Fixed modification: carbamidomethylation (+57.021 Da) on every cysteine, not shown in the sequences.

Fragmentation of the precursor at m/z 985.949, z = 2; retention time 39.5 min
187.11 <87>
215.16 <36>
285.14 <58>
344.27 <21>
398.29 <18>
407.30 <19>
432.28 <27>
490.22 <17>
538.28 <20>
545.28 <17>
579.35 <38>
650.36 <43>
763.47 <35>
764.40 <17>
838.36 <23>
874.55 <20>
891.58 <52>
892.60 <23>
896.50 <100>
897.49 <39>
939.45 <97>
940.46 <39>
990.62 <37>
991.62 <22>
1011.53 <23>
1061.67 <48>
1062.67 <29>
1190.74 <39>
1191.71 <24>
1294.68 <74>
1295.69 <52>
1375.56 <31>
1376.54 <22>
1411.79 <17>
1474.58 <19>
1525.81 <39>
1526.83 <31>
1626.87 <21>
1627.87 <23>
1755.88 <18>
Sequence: EGVNYNPWDPNYDLFK
Match confidence: 0.90
Matched peaks: 187.11 (b2); 407.30 (y3); 545.28 (b5-18); 896.50 (y7); 897.49 (y7 M+1); 1011.53 (y8); 1294.68 (y10); 1295.69 (y10 M+1)

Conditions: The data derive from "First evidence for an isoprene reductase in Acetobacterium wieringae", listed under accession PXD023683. Conditions of this sample: organism: enrichment culture (Acetobacterium wieringae and Comamonas sp.); material: cells; medium: H2/bicarbonate minimal medium; treatment: isoprene; time: 10 days. Proteolysis: trypsin. Tandem mass spectra were obtained on Orbitrap Fusion Lumos by means of HCD fragmentation. Low-resolution MS/MS; allow 0.5 m/z on fragment masses.